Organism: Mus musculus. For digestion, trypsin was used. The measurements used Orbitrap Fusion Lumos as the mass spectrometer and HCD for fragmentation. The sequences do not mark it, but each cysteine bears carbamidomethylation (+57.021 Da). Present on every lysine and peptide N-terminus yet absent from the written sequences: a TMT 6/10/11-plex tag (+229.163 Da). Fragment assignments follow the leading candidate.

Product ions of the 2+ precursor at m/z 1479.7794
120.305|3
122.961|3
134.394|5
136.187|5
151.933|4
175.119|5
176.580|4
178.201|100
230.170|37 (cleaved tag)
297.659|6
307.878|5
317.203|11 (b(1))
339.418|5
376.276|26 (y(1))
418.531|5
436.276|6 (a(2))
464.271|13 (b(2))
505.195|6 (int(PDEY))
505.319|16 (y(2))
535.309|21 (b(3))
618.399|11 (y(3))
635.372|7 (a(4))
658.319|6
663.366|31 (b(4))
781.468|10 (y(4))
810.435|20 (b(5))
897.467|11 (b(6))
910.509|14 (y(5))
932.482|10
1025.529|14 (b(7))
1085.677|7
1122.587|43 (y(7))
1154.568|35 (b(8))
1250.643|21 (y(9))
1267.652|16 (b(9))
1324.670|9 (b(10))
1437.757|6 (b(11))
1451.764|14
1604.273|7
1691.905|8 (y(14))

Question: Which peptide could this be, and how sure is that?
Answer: SFAQFSQEIGLASLGAPDEYIEK
Confidence: high, 99%

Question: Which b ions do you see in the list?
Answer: b1, b2, b3, b4, b5, b6, b7, b8, b9, b10 and b11.

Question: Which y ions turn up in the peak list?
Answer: y1, y2, y3, y4, y5, y7, y9 and y14.

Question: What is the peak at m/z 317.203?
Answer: The signal at m/z 317.203 is annotated b(1): the first residue (S), charge 1+.

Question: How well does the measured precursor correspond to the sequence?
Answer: The theoretical value, m/z 1479.7787, yields a relative error of +0.5 ppm.